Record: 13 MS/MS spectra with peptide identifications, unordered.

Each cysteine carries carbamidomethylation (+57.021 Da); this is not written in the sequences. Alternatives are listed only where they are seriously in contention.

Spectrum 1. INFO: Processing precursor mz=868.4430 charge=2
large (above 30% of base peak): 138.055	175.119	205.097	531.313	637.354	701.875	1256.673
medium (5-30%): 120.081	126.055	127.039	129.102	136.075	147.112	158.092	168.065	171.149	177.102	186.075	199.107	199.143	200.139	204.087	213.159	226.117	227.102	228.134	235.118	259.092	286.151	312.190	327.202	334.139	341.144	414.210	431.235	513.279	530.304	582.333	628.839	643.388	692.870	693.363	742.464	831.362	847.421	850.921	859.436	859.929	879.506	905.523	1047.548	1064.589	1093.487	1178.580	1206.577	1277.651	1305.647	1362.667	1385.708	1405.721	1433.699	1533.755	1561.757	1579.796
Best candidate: GFEEPDRYVIVGAQR [99%]
Fragment matches: [(175.119, "y1"), (431.235, "y4"), (530.304, "y5"), (643.388, "y6"), (905.523, "y8"), (531.313, "y9++"), (637.354, "y11++"), (701.875, "y12++"), (205.097, "b2"), (334.139, "b3"), (831.362, "b7"), (1093.487, "b9"), (1206.577, "b10"), (1305.647, "b11"), (1362.667, "b12"), (1433.699, "b13"), (1561.757, "b14"), (158.092, "y1-NH3"), (286.151, "y2-NH3"), (414.210, "y4-NH3"), (513.279, "y5-NH3"), (1256.673, "y11-NH3"), (628.839, "y11-NH3++"), (1385.708, "y12-NH3"), (692.870, "y12-H2O++"), (693.363, "y12-NH3++"), (177.102, "a2"), (1178.580, "a10"), (1277.651, "a11"), (859.436, "prec-H2O++"), (859.929, "prec-NH3++"), (199.107, "internal-EP-CO"), (213.159, "internal-VI"), (227.102, "internal-EP"), (228.134, "internal-VGA"), (259.092, "internal-EE"), (120.081, "imm. F"), (136.075, "imm. Y")]

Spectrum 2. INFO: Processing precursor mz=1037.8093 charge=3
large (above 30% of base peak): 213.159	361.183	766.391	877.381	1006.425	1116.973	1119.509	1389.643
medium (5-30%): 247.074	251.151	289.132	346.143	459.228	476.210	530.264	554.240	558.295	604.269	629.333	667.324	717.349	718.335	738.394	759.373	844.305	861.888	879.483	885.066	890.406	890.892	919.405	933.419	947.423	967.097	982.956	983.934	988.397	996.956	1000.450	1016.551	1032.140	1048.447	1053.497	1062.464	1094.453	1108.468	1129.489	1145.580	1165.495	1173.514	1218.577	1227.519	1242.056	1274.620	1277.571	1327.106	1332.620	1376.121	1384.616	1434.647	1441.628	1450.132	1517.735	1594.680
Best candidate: LVMDVAHIHEECCKGNVLECLQDGER [99%]
Fragment matches: [(361.183, "y3"), (476.210, "y4"), (604.269, "y5"), (717.349, "y6"), (877.381, "y7"), (1006.425, "y8"), (1119.509, "y9"), (1218.577, "y10"), (1332.620, "y11"), (1389.643, "y12"), (1517.735, "y13"), (759.373, "y13++"), (919.405, "y15++"), (1048.447, "y17++"), (1116.973, "y18++"), (1173.514, "y19++"), (1242.056, "y20++"), (1277.571, "y21++"), (1327.106, "y22++"), (1384.616, "y23++"), (1450.132, "y24++"), (967.097, "y24+++"), (213.159, "b2"), (459.228, "b4"), (558.295, "b5"), (629.333, "b6"), (766.391, "b7"), (879.483, "b8"), (1145.580, "b10"), (1274.620, "b11"), (1434.647, "b12"), (1594.680, "b13"), (861.888, "b14++"), (890.406, "b15++"), (947.423, "b16++"), (996.956, "b17++"), (1053.497, "b18++"), (1376.121, "b23++"), (1108.468, "y18-NH3++"), (1441.628, "y24-NH3++"), (738.394, "a7"), (1032.140, "prec-NH3+++"), (247.074, "internal-MD"), (251.151, "internal-HI"), (289.132, "internal-CK"), (346.143, "internal-VMD")]

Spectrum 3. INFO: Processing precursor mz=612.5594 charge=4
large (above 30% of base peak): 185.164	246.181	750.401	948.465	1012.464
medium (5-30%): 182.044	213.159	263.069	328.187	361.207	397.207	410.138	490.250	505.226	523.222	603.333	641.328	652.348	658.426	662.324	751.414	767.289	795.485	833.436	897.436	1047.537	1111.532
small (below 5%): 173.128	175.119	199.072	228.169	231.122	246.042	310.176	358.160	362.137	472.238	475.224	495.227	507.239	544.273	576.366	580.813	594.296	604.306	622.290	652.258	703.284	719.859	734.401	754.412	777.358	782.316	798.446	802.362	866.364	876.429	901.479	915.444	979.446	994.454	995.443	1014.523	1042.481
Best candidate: KHVSEAICNEQHLFLPFSYK [90%]
Fragment matches: [(310.176, "y2"), (397.207, "y3"), (544.273, "y4"), (641.328, "y5"), (754.412, "y6"), (901.479, "y7")]

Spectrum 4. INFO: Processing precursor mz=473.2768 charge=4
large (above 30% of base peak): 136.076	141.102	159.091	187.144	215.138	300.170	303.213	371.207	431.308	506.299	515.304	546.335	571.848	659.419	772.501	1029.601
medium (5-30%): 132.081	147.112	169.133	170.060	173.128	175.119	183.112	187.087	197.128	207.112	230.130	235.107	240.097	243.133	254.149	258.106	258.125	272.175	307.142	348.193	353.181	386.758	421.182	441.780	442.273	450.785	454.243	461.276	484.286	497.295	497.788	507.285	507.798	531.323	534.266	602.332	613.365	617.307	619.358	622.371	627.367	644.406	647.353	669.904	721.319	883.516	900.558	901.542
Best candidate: LWAYLTIEQLLDKRK [99%]
Fragment matches: [(147.112, "y1"), (303.213, "y2"), (431.308, "y3"), (546.335, "y4"), (659.419, "y5"), (772.501, "y6"), (386.758, "y6++"), (900.558, "y7"), (450.785, "y7++"), (1029.601, "y8"), (515.304, "y8++"), (571.848, "y9++"), (622.371, "y10++"), (300.170, "b2"), (371.207, "b3"), (534.266, "b4"), (647.353, "b5"), (441.780, "y7-H2O++"), (442.273, "y7-NH3++"), (506.299, "y8-H2O++"), (613.365, "y10-H2O++"), (669.904, "y11-H2O++"), (272.175, "a2"), (619.358, "a5"), (187.144, "internal-LT-CO"), (197.128, "internal-LT-H2O"), (207.112, "internal-AY-CO"), (215.138, "internal-LT"), (230.130, "internal-WA-CO"), (235.107, "internal-AY"), (240.097, "internal-EQ-H2O"), (243.133, "internal-IE"), (258.106, "internal-EQ"), (258.125, "internal-WA"), (348.193, "internal-AYL"), (136.076, "imm. Y"), (159.091, "imm. W")]

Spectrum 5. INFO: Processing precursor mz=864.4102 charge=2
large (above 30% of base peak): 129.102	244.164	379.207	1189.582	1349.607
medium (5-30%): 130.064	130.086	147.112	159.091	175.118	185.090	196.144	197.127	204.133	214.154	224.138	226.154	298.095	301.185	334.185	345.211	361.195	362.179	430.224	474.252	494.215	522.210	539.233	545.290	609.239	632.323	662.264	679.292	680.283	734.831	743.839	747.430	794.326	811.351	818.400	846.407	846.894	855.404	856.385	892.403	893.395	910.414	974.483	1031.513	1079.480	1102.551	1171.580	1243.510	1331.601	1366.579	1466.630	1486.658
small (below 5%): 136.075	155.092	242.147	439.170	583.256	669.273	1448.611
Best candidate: QIHCSAGGVWSAETPK [99%]
Fragment matches: [(147.112, "y1"), (244.164, "y2"), (345.211, "y3"), (474.252, "y4"), (545.290, "y5"), (632.323, "y6"), (818.400, "y7"), (974.483, "y9"), (1031.513, "y10"), (1102.551, "y11"), (1189.582, "y12"), (1349.607, "y13"), (1486.658, "y14"), (743.839, "y14++"), (242.147, "b2"), (379.207, "b3"), (539.233, "b4"), (811.351, "b8"), (910.414, "b9"), (129.102, "y1-H2O"), (130.086, "y1-NH3"), (226.154, "y2-H2O"), (1171.580, "y12-H2O"), (1331.601, "y13-H2O"), (734.831, "y14-H2O++"), (224.138, "b2-H2O"), (361.195, "b3-H2O"), (362.179, "b3-NH3"), (522.210, "b4-NH3"), (609.239, "b5-NH3"), (679.292, "b6-H2O"), (680.283, "b6-NH3"), (794.326, "b8-NH3"), (892.403, "b9-H2O"), (893.395, "b9-NH3"), (1079.480, "b10-NH3"), (583.256, "b11-H2O++"), (1366.579, "b13-NH3"), (1466.630, "b14-H2O"), (214.154, "a2"), (855.404, "prec-H2O++"), (298.095, "internal-HC"), (159.091, "imm. W")]

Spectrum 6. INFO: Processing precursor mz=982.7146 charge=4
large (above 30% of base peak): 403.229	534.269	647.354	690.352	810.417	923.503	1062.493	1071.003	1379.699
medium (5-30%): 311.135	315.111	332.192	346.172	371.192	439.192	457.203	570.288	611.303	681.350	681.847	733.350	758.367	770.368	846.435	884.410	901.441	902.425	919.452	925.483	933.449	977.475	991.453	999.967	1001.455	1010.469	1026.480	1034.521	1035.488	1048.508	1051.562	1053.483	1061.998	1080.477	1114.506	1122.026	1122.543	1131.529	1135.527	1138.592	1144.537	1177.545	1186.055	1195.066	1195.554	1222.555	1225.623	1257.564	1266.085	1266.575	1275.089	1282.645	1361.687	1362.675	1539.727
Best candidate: QLEKEFGSPDGVCLHSVDAAFTCPGSSQLYIMAGQK [99%]
Fragment matches: [(332.192, "y3"), (403.229, "y4"), (534.269, "y5"), (647.354, "y6"), (810.417, "y7"), (923.503, "y8"), (1051.562, "y9"), (1138.592, "y10"), (1225.623, "y11"), (1282.645, "y12"), (1379.699, "y13"), (690.352, "y13++"), (1539.727, "y14"), (770.368, "y14++"), (371.192, "b3"), (919.452, "b8"), (1131.529, "b10"), (999.967, "b18++"), (1035.488, "b19++"), (1071.003, "b20++"), (1144.537, "b21++"), (1195.066, "b22++"), (1361.687, "y13-H2O"), (1362.675, "y13-NH3"), (681.350, "y13-H2O++"), (611.303, "b5-NH3"), (758.367, "b6-NH3"), (901.441, "b8-H2O"), (902.425, "b8-NH3"), (1114.506, "b10-NH3"), (884.410, "b16-NH3++"), (933.449, "b17-H2O++"), (991.453, "b18-NH3++"), (1026.480, "b19-H2O++"), (1061.998, "b20-H2O++"), (1062.493, "b20-NH3++"), (1135.527, "b21-H2O++"), (1186.055, "b22-H2O++"), (315.111, "internal-CPG"), (439.192, "internal-HSVD"), (457.203, "internal-PGSSQ"), (570.288, "internal-PGSSQL"), (681.847, "y13-H2O++ isotope")]

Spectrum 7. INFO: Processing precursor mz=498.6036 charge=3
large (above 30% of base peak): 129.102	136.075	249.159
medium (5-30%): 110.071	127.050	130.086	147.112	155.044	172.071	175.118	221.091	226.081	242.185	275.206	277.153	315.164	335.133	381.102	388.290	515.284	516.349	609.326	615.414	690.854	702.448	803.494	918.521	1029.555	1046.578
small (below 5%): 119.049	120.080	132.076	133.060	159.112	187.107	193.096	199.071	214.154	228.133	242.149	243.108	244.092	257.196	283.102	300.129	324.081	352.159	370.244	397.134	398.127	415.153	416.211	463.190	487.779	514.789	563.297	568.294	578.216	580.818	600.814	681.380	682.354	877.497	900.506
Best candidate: IYGNQDTSVQLKK [99%]
Fragment matches: [(147.112, "y1"), (275.206, "y2"), (388.290, "y3"), (516.349, "y4"), (615.414, "y5"), (702.448, "y6"), (803.494, "y7"), (918.521, "y8"), (1046.578, "y9"), (580.818, "y10++"), (609.326, "y11++"), (690.854, "y12++"), (277.153, "b2"), (129.102, "y1-H2O"), (130.086, "y1-NH3"), (257.196, "y2-H2O"), (900.506, "y8-H2O"), (1029.555, "y9-NH3"), (514.789, "y9-H2O++"), (515.284, "y9-NH3++"), (600.814, "y11-NH3++"), (249.159, "a2"), (159.112, "internal-SV-CO"), (172.071, "internal-GN"), (187.107, "internal-SV"), (193.096, "internal-YG-CO"), (214.154, "internal-QL-CO"), (221.091, "internal-YG"), (228.133, "internal-VQ"), (242.149, "internal-QL"), (242.185, "internal-LK"), (243.108, "internal-NQ"), (244.092, "internal-QD"), (300.129, "internal-GNQ"), (315.164, "internal-SVQ"), (335.133, "internal-YGN"), (370.244, "internal-QLK"), (415.153, "internal-GNQD"), (416.211, "internal-TSVQ"), (463.190, "internal-YGNQ"), (136.075, "imm. Y")]

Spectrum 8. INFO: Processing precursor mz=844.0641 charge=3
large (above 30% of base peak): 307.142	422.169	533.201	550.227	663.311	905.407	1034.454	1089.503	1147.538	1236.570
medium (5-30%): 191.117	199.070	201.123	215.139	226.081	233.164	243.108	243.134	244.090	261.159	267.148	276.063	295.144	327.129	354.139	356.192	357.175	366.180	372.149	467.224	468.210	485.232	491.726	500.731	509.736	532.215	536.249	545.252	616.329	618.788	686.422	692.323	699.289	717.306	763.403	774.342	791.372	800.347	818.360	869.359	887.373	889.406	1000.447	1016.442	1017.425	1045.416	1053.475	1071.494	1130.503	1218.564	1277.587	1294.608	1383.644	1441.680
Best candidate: EAGSEKDTSLAFFIENQLQDCK [99%]
Fragment matches: [(307.142, "y2"), (422.169, "y3"), (550.227, "y4"), (663.311, "y5"), (791.372, "y6"), (905.407, "y7"), (1034.454, "y8"), (1147.538, "y9"), (1294.608, "y10"), (1441.680, "y11"), (717.306, "b7"), (509.736, "b10++"), (1089.503, "b11"), (545.252, "b11++"), (1236.570, "b12"), (618.788, "b12++"), (1383.644, "b13"), (692.323, "b13++"), (532.215, "y4-H2O"), (533.201, "y4-NH3"), (774.342, "y6-NH3"), (1016.442, "y8-H2O"), (1017.425, "y8-NH3"), (1130.503, "y9-NH3"), (1277.587, "y10-NH3"), (327.129, "b4-H2O"), (699.289, "b7-H2O"), (800.347, "b8-H2O"), (887.373, "b9-H2O"), (1000.447, "b10-H2O"), (500.731, "b10-H2O++"), (1071.494, "b11-H2O"), (536.249, "b11-H2O++"), (1218.564, "b12-H2O"), (201.123, "internal-SL"), (215.139, "internal-IE-CO"), (226.081, "internal-EN-H2O"), (233.164, "internal-FI-CO"), (243.108, "internal-NQ"), (243.134, "internal-IE"), (244.090, "internal-EN"), (261.159, "internal-FI"), (267.148, "internal-FF-CO"), (276.063, "internal-DC"), (295.144, "internal-FF"), (354.139, "internal-ENQ-H2O"), (356.192, "internal-NQL"), (357.175, "internal-IEN"), (366.180, "internal-AFF"), (372.149, "internal-ENQ"), (485.232, "internal-IENQ")]

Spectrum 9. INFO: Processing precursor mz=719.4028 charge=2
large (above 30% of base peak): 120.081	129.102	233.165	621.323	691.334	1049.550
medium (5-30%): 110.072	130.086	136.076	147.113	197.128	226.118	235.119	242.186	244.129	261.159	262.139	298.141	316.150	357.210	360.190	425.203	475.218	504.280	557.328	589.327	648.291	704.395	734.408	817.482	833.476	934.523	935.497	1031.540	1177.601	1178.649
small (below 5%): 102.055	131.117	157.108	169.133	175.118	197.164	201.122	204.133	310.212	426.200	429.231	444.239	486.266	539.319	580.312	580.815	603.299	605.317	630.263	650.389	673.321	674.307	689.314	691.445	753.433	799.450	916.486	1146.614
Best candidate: FLKDTVLPVYDK [99%]
Fragment matches: [(147.113, "y1"), (262.139, "y2"), (425.203, "y3"), (621.323, "y5"), (734.408, "y6"), (833.476, "y7"), (934.523, "y8"), (1049.550, "y9"), (589.327, "y10++"), (261.159, "b2"), (504.280, "b4"), (704.395, "b6"), (817.482, "b7"), (129.102, "y1-H2O"), (130.086, "y1-NH3"), (244.129, "y2-H2O"), (1031.540, "y9-H2O"), (580.815, "y10-NH3++"), (486.266, "b4-H2O"), (233.165, "a2"), (169.133, "internal-PV-CO"), (197.128, "internal-PV"), (201.122, "internal-TV"), (242.186, "internal-LK"), (298.141, "internal-DTV-H2O"), (310.212, "internal-VLP"), (316.150, "internal-DTV"), (360.190, "internal-PVY"), (429.231, "internal-DTVL"), (475.218, "internal-PVYD"), (120.081, "imm. F"), (136.076, "imm. Y")]

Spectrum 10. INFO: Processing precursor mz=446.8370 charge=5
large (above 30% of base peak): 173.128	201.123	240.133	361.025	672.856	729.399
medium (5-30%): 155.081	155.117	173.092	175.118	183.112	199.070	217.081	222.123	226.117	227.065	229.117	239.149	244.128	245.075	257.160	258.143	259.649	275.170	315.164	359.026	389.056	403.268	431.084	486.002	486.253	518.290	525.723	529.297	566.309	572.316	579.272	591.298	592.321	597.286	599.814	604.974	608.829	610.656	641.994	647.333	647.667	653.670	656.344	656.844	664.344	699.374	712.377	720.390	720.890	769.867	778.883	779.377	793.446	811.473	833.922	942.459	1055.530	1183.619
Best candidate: KEIDESVLGQTGPYRRPER [90%]
Fragment matches: [(175.118, "y1"), (566.309, "y9++"), (258.143, "b2"), (486.253, "b4"), (610.656, "b16+++"), (240.133, "b2-H2O"), (597.286, "b5-H2O")]

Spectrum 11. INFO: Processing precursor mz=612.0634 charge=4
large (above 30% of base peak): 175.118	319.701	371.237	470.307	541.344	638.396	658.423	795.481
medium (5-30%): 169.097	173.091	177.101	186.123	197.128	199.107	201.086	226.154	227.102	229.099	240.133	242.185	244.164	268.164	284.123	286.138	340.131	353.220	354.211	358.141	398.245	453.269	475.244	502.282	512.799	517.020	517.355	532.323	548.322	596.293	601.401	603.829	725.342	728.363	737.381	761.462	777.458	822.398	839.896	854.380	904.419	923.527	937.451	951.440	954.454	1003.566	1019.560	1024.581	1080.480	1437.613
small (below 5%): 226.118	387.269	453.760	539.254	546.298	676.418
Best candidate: LKEPMEPEPKPEGSEEPAVPVR [90%]
Fragment matches: [(175.118, "y1"), (371.237, "y3"), (186.123, "y3++"), (470.307, "y4"), (541.344, "y5"), (638.396, "y6"), (319.701, "y6++"), (242.185, "b2"), (728.363, "b6"), (954.454, "b8"), (839.896, "b15++"), (904.419, "b16++"), (354.211, "y3-NH3"), (737.381, "y14-H2O++"), (353.220, "b3-H2O"), (169.097, "internal-PA"), (197.128, "internal-VP"), (199.107, "internal-EP-CO"), (226.154, "internal-PK"), (227.102, "internal-EP"), (229.099, "internal-PM"), (268.164, "internal-PAV"), (284.123, "internal-PEG"), (340.131, "internal-EPM-H2O"), (358.141, "internal-EPM")]

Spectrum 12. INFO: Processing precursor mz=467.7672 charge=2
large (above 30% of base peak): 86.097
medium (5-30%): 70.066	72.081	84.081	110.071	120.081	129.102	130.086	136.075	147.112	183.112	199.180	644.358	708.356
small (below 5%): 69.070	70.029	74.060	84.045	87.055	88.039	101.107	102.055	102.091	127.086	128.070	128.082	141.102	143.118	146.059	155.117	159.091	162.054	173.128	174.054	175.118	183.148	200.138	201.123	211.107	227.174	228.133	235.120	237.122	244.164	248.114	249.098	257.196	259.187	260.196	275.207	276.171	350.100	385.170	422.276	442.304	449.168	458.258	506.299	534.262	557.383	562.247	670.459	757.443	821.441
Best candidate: ILSDM(ox)VLK [98%]
Fragment matches: [(147.112, "y1"), (260.196, "y2"), (506.299, "y4"), (708.356, "y6"), (821.441, "y7"), (227.174, "b2"), (129.102, "y1-H2O"), (130.086, "y1-NH3"), (442.304, "y4-CH4SO"), (644.358, "y6-CH4SO"), (757.443, "y7-CH4SO"), (199.180, "a2"), (173.128, "internal-LS-CO"), (183.112, "internal-LS-H2O"), (201.123, "internal-LS"), (350.100, "internal-SDM(ox)"), (449.168, "internal-SDM(ox)V"), (72.081, "imm. V"), (84.081, "imm. K-NH3"), (86.097, "imm. L/I"), (88.039, "imm. D"), (101.107, "imm. K")]

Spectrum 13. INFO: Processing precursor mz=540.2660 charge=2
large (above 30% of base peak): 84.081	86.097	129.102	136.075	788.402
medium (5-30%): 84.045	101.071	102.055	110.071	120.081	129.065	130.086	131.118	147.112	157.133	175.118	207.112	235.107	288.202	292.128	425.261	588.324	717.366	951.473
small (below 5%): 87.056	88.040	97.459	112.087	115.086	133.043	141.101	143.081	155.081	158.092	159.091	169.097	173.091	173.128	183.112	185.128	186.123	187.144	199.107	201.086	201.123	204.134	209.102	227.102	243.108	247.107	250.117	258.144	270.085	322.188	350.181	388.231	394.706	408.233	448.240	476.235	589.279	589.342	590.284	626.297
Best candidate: GAYAEYHLR [99%]
Fragment matches: [(175.118, "y1"), (288.202, "y2"), (425.261, "y3"), (588.324, "y4"), (717.366, "y5"), (788.402, "y6"), (394.706, "y6++"), (951.473, "y7"), (476.235, "y7++"), (129.065, "b2"), (292.128, "b3"), (158.092, "y1-NH3"), (408.233, "y3-NH3"), (350.181, "y5-H2O++"), (101.071, "a2"), (173.091, "internal-AE-CO"), (201.086, "internal-AE"), (207.112, "internal-AY-CO"), (235.107, "internal-AY"), (84.045, "imm. E-H2O"), (86.097, "imm. L/I"), (102.055, "imm. E"), (110.071, "imm. H"), (112.087, "imm. R-NH3"), (136.075, "imm. Y")]

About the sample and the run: The proteins had been digested by trypsin.